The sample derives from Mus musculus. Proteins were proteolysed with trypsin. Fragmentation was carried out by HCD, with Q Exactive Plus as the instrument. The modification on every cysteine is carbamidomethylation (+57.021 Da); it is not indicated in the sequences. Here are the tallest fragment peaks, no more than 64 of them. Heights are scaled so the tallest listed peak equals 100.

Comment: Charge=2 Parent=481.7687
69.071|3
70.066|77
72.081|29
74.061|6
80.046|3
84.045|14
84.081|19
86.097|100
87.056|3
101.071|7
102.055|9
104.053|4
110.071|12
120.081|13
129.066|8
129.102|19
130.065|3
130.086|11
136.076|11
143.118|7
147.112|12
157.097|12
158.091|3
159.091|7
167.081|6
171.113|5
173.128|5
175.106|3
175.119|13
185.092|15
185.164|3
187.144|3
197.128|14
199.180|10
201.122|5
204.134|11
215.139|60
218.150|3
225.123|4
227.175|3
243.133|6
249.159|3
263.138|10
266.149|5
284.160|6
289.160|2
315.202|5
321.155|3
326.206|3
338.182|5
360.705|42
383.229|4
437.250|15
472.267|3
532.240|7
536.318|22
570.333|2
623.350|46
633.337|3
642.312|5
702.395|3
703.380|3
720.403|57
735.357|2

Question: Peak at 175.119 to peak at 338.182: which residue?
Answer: The match is tyrosine (Y): gap 163.063, residue mass 163.063.

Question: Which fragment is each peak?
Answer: 175.119 [y(1)], 338.182 [y(2)], 437.250 [y(3)], 536.318 [y(4)], 623.350 [y(5)], 720.403 [y(6)], 360.705 [y(6)++], 243.133 [b(2)], 158.091 [y(1)-NH3], 321.155 [y(2)-NH3], 702.395 [y(6)-H2O], 703.380 [y(6)-NH3], 225.123 [b(2)-H2O], 102.055 [a(1)], 215.139 [a(2)], 157.097 [internal-PS-CO], 167.081 [internal-PS-H2O], 185.092 [internal-PS], 263.138 [internal-VY], 266.149 [internal-PSV-H2O], 284.160 [internal-PSV], 383.229 [internal-PSVV], 70.066 [immonium P], 72.081 [immonium V], 84.045 [immonium E-H2O], 86.097 [immonium L/I], 136.076 [immonium Y]

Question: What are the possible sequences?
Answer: EIPSVVYR
Posterior probability: 99%

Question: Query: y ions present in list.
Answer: y1, y2, y3, y4, y5 and y6.